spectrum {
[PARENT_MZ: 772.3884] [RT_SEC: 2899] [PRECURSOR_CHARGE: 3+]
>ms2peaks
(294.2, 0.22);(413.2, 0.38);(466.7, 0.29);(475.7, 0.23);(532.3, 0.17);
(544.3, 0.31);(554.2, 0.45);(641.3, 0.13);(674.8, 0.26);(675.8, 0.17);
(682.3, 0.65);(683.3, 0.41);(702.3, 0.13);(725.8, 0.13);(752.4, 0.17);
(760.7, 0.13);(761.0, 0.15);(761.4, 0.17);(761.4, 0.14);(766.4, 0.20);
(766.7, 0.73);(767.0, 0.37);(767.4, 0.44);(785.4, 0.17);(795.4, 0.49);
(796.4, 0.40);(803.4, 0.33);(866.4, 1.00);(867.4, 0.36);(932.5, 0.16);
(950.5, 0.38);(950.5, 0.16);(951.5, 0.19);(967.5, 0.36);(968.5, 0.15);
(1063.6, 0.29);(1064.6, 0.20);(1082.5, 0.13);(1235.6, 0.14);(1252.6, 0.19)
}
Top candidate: GLK(+114.04)MSATFIGNNTAIQEMFK
Reliability: secure
PTMs: a diglycine remnant of ubiquitin on K3
Chemical formula: C101H163N27O31S2
Matched intensity: 69%
Bonds covered: 12 of 19
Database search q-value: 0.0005
Measured neutral mass: 2314.143 Da
Peak assignments: 866.4 y7, 766.7 p-18^3, 682.3 y5, 795.4 y6, 554.2 y4, 413.2 b3, 950.5 b8, 867.4 y7 M+1, 967.5 y8, 803.4 b7, 544.3 b4, 1063.6 b9, 475.7 b8^2, 294.2 y2, 1064.6 b9 M+1, 1252.6 y11, 532.3 b9^2, 785.4 b7-18, 752.4 b14-17^2 or b14-18^2, 761.4 b14^2, 932.5 b8-18, 968.5 y8 M+1, 1235.6 y11-17, 725.8 b13^2, 702.3 b6

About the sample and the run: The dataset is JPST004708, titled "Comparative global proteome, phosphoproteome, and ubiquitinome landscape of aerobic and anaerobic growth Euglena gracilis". Sample species: Euglena gracilis. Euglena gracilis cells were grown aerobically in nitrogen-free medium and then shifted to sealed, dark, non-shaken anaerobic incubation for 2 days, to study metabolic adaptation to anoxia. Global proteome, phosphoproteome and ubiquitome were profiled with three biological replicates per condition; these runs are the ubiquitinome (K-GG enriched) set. Sample details: strain: NIES-48; material: cells; treatment: anaerobic (sealed, dark, no shaking, 2 days); medium: nitrogen-free modified Cramer-Myers medium pH 3.5; extract: K-epsilon-GG ubiquitin remnant peptide enrichment; method: timsTOF HT, 60 min gradient, DDA. Proteolytic enzyme: trypsin. Fragment tolerance: 0.5 m/z.